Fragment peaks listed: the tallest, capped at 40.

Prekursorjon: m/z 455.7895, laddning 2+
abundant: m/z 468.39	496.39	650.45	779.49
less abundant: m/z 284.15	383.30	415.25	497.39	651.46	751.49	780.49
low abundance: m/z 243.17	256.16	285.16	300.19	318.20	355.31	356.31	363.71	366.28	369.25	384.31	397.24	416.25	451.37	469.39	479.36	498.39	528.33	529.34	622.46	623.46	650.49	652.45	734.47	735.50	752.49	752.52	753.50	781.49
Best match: RLLLPGEL (prob. 0.99)
Modifications: none
Elemental formula: C42H75N11O11
Calculated mass: 909.5648 Da
Precursor error: -0.3 ppm
Bond coverage: 5 of 7
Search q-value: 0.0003
Observed mass: 909.564 Da
Cleavage: one end was not made by the enzyme
Fragment matches:
496.39 b4
779.49 b7
650.45 b6
497.39 b4 M+1
780.49 b7 M+1
415.25 y4
383.30 b3
622.46 a6
355.31 a3
416.25 y4 M+1
366.28 b3-NH3
384.31 b3 M+1
318.20 y3
397.24 y4-H2O
243.17 y2-H2O
479.36 b4-NH3
528.33 y5
300.19 y3-H2O

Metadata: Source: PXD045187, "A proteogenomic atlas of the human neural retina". The biological material was derived from Homo sapiens. Proteolytic enzyme: chymotrypsin. The instrument in this experiment was timsTOF Pro 2. Expect fragment mass errors of up to 0.5 m/z.